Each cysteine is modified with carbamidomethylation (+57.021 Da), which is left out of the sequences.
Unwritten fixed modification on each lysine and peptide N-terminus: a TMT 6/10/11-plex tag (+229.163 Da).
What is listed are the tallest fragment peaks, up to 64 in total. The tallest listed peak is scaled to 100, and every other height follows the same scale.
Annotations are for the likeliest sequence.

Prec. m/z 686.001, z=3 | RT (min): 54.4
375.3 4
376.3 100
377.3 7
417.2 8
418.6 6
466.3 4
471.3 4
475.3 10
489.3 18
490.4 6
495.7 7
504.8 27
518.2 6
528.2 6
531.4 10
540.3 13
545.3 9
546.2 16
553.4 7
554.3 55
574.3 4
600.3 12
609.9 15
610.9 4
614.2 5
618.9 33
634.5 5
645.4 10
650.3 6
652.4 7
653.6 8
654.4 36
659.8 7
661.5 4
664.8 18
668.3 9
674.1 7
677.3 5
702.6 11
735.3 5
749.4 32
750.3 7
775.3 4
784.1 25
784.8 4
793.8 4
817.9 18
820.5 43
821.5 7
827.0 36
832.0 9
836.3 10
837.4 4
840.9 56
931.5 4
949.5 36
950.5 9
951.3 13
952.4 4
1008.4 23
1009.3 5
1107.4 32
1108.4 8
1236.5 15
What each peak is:
  376.3 y1
  840.9 b13++
  554.3 b8++
  820.5 y5
  654.4 b10++
  949.5 y6
  618.9 b9++
  1107.4 b8
  749.4 y4
  504.8 b7++
  784.1 b12++
  1008.4 b7
  489.3 y2
  1236.5 b9
  609.9 b9-H2O++
  951.3 b6
  702.6 b11++
  645.4 b10-H2O++
  475.3 y6++
  836.3 b5
  545.3 b8-H2O++
  832.0 b13-H2O++
  950.5 y6 iso1
  1108.4 b8 iso1
  553.4 y8++
  821.5 y5 iso1
  377.3 y1 iso1
  750.3 y4 iso1
  652.4 y3
  495.7 b7-H2O++
  490.4 y2 iso1
  518.2 b2
  650.3 a3
  1009.3 b7 iso1
  735.3 b4
  634.5 y3-H2O
  375.3 y4++
  775.3 b12-H2O++
  931.5 y6-H2O
  471.3 y2-H2O
  661.5 y10++
  952.4 b6 iso1
  837.4 b5 iso1
Proposed sequence: QCCGTDGVEAN[Ammonia-loss]YIK
Confidence: moderate, 75%
Precursor neutral mass: 2054.981 Da

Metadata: The sample under study is from Homo sapiens. Conditions of this sample: run type: fraction series; strain: Jurkat; material: cells; health: T-cell acute lymphoblastic leukemia cell line; time: 4 hours; tmt channels: vehicle (DMSO) x3, ALV1 1 µM, ALV2 1 µM; fraction: 5. Protein digestion was performed with trypsin. Setup: Orbitrap Fusion Lumos, CID. Fragment m/z values are accurate only to about 0.5.